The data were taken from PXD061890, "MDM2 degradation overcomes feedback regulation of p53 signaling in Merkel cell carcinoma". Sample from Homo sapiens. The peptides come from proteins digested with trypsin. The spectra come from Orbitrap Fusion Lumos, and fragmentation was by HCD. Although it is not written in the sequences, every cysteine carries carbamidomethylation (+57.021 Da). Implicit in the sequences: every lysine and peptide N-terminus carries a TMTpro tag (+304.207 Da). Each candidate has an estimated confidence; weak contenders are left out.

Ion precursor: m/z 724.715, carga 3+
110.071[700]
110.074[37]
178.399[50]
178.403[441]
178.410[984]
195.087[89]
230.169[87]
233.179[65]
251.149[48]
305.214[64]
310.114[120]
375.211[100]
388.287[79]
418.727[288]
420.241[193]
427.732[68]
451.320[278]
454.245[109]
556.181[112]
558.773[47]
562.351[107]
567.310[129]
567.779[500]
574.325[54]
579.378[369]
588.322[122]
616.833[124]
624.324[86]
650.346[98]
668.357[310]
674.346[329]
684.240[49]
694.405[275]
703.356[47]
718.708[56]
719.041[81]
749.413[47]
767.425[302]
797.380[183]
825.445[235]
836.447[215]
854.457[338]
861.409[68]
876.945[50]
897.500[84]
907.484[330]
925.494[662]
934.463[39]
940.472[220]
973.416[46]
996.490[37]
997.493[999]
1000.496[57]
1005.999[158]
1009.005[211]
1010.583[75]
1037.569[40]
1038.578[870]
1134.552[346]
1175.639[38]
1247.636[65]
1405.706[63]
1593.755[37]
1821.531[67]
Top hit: DFTVSALHGDMDQK 99%
Elemental formula: C82[13C]14H152N20[15N]4O30S; Backbone bonds with an ion: 13 of 13; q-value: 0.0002; Protein: Eukaryotic initiation factor 4A-II (EIF4A2, Q14240); Location: 297-310; Precursor neutral mass: 2171.123 Da; Residues the ladder does not order: none
Annotated peaks: 451.320 y1, 579.378 y2, 694.405 y3, 825.445 y4, 940.472 y5, 997.493 y6, 1134.552 y7, 567.779 y7++, 1247.636 y8, 624.324 y8++, 1405.706 y10, 703.356 y10++, 876.945 y13++, 420.241 b1, 567.310 b2, 668.357 b3, 767.425 b4, 854.457 b5, 925.494 b6, 1038.578 b7, 1175.639 b8, 588.322 b8++, 616.833 b9++, 674.346 b10++, 1593.755 b12, 797.380 b12++, 861.409 b13++, 562.351 y2-NH3, 558.773 y7-H2O++, 650.346 b3-H2O, 749.413 b4-H2O, 836.447 b5-H2O, 907.484 b6-H2O, 897.500 a6, 1010.583 a7, 718.708 parent-H2O+++, 719.041 parent-NH3+++, 195.087 int(HG), 251.149 int(LH), 310.114 int(HGD), 110.071 immonium H, 305.214 intact tag